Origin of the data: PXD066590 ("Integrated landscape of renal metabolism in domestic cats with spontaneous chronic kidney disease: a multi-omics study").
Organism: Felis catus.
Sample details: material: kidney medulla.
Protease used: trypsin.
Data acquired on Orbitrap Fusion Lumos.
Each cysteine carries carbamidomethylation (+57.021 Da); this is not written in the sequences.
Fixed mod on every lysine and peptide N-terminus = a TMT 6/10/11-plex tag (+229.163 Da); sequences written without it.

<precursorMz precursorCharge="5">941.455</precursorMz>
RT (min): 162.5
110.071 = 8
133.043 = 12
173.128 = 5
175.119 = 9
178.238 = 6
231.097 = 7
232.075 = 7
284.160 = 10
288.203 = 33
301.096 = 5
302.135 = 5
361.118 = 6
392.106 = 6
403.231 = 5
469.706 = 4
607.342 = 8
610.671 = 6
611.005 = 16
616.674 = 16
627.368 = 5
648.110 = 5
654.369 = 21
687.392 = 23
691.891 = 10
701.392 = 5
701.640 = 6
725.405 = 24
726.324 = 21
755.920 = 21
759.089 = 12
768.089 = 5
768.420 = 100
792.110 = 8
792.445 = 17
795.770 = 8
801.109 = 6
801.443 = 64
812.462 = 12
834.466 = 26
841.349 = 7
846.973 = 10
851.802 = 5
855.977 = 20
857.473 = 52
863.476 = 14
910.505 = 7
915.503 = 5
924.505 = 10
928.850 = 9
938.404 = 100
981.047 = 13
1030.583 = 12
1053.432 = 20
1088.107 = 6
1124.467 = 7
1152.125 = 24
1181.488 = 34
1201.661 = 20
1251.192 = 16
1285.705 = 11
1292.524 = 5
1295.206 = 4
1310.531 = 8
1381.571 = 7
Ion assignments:
110.071 imm(H)
133.043 imm(C(cam))
175.119 y1
231.097 TE internal
232.075 AC internal
288.203 y2
302.135 TEA internal
361.118 EAC internal
392.106 ACC internal
403.231 y3
469.706 y7^2
616.674 b12^3
627.368 b7^2
654.369 b13^3
687.392 b14^3
691.891 b8^2
725.405 b15^3
726.324 y5
755.920 b9^2
768.420 b16^3
801.443 b17^3
812.462 b10^2
834.466 b18^3
841.349 y6
846.973 b11-H2O^2
855.977 b11^2
863.476 b19^3
915.503 b12-H2O^2
924.505 b12^2
938.404 y7
981.047 b13^2
1030.583 b14^2
1053.432 y8
1124.467 y9
1152.125 b16^2
1181.488 y10
1201.661 b17^2
1251.192 b18^2
1285.705 b19-H2O^2
1292.524 y11-H2O
1310.531 y11
1381.571 y12
Proposed sequence: KFPSSTFEQISHLVNEVVSLTEACCAEGADPDCYDLR
Conf.: 0.99
PTMs: only the fixed ones; Calculated monoisotopic mass: 4702.2395 Da; Matched intensity: 79%; Backbone bonds with an ion: 24 of 36; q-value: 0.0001